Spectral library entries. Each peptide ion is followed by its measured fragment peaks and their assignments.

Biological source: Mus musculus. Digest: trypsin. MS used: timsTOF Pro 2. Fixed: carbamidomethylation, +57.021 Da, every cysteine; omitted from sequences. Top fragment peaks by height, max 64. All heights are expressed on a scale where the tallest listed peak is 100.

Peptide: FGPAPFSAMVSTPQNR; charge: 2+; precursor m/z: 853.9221
• 217.132[6] <int(PF-CO)>
• 226.118[8] <int(PQ)>
• 234.120[8]
• 245.128[9] <int(PF)>
• 274.153[4] <a3+>
• 302.148[73] <b3+>
• 314.144[4]
• 328.162[11]
• 332.158[9] <int(PFS)>
• 333.166[4]
• 345.190[53] <a4+>
• 373.185[52] <b4+>
• 375.199[16]
• 385.185[9]
• 403.196[11] <int(APFS)>
• 413.213[5]
• 442.244[9] <a5+>
• 470.238[13] <b5+>
• 475.233[3]
• 497.243[10] <y4-NH3+>
• 514.273[70] <y4+>
• 534.235[14] <int(PFSAM)>
• 551.260[3]
• 589.313[8] <a6+>
• 615.318[21] <y5+>
• 617.307[16] <b6+>
• 633.306[16] <int(PFSAMV)>
• 658.820[8] <y12-H2O++>
• 667.828[76] <y12++>
• 676.341[4] <a7+>
• 683.314[4]
• 686.328[10] <b7-H2O+>
• 693.316[5]
• 702.350[77] <y6+>
• 704.346[14] <b7+>
• 747.383[5] <a8+>
• 751.873[44] <y14++>
• 757.362[7] <b8-H2O+>
• 759.351[4]
• 775.374[13] <b8+>
• 780.384[22] <y15++>
• 801.420[47] <y7+>
• 803.369[4]
• 821.380[6]
• 835.910[4]
• 844.913[14] <parent-H2O++>
• 888.419[7]
• 892.414[5]
• 906.417[10] <b9+>
• 932.461[42] <y8+>
• 977.502[4]
• 1003.498[33] <y9+>
• 1005.493[20] <b10+>
• 1090.531[40] <y10+>
• 1102.552[18]
• 1158.637[4]
• 1193.570[4] <b12+>
• 1216.600[4]
• 1237.600[21] <y11+>
• 1317.627[4] <y12-NH3+>
• 1330.638[5]
• 1331.635[7]
• 1334.652[100] <y12+>
• 1405.692[11] <y13+>
Confidence: 0.99

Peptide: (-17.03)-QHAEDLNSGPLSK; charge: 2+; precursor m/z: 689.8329
• 221.102[28] <a2+>
• 251.063[23]
• 302.161[20]
• 307.143[42]
• 321.136[29]
• 363.152[20]
• 368.093[24]
• 376.213[19]
• 410.107[20]
• 415.706[21]
• 444.281[35] <y4+>
• 449.181[25] <b4+>
• 456.293[36]
• 478.213[19]
• 501.306[21] <y5+>
• 519.186[25]
• 535.185[32]
• 560.745[20]
• 564.204[60] <b5+>
• 572.280[21]
• 576.291[23]
• 578.746[24]
• 581.294[24]
• 588.287[21]
• 589.259[18]
• 589.340[20]
• 610.814[20]
• 616.782[18] <b12++>
• 623.797[57]
• 629.808[31]
• 632.803[31]
• 636.805[18]
• 638.312[26]
• 638.806[24]
• 641.782[20]
• 649.284[27]
• 650.309[27]
• 653.298[31]
• 659.323[60]
• 659.817[54]
• 661.315[22]
• 667.250[22]
• 668.324[40]
• 681.328[39] <parent-NH3++>
• 702.373[64] <y7+>
• 736.321[59]
• 755.359[19]
• 776.466[22]
• 815.457[39] <y8+>
• 855.894[37]
• 899.392[91]
• 918.361[32] <b9-NH3+>
• 930.493[77] <y9+>
• 935.384[25] <b9+>
• 941.452[23]
• 1013.520[19]
• 1028.429[85]
• 1059.527[48] <y10+>
• 1070.494[20]
• 1096.430[19]
• 1128.502[24] <b11-NH3+>
• 1130.584[31] <y11+>
• 1139.461[52]
• 1156.490[100]
Confidence: 0.99

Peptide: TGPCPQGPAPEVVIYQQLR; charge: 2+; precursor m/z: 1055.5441
• 258.089[7] <int(PC)>
• 260.081[8]
• 263.139[16]
• 266.113[8]
• 288.201[11] <y2+>
• 341.146[7]
• 372.176[11]
• 388.161[11]
• 404.192[8]
• 416.155[16] <b4+>
• 478.268[8]
• 545.214[7]
• 564.234[8]
• 576.790[10]
• 624.240[15] <b6-NH3+>
• 641.271[19] <b6+>
• 642.274[19]
• 663.259[8]
• 698.294[32] <b7+>
• 699.288[15]
• 707.381[38] <y5+>
• 708.368[7]
• 708.395[8]
• 760.262[7]
• 820.458[18]
• 820.473[16] <y6+>
• 838.403[10]
• 847.374[8]
• 847.964[84] <y15++>
• 848.371[16] <b9-H2O+>
• 855.441[11]
• 866.377[18] <b9+>
• 867.388[32]
• 876.947[7]
• 906.974[8]
• 919.535[21] <y7+>
• 928.451[10]
• 930.914[7]
• 976.503[33] <y17++>
• 977.002[51] <y17++ 13C>
• 990.979[7]
• 1000.511[8]
• 1005.020[8] <y18++>
• 1006.019[21]
• 1018.605[16] <y8+>
• 1032.463[8]
• 1038.510[10]
• 1046.538[18] <parent-H2O++>
• 1046.972[8]
• 1047.513[8]
• 1048.532[9]
• 1057.497[100]
• 1058.029[8]
• 1058.074[9]
• 1059.037[10]
• 1244.707[28] <y10+>
• 1291.607[8]
• 1331.599[10]
• 1404.703[10]
• 1412.799[39] <y12+>
• 1414.796[11]
• 1469.812[41] <y13+>
• 1695.927[22]
• 1696.899[8]
Confidence: 0.99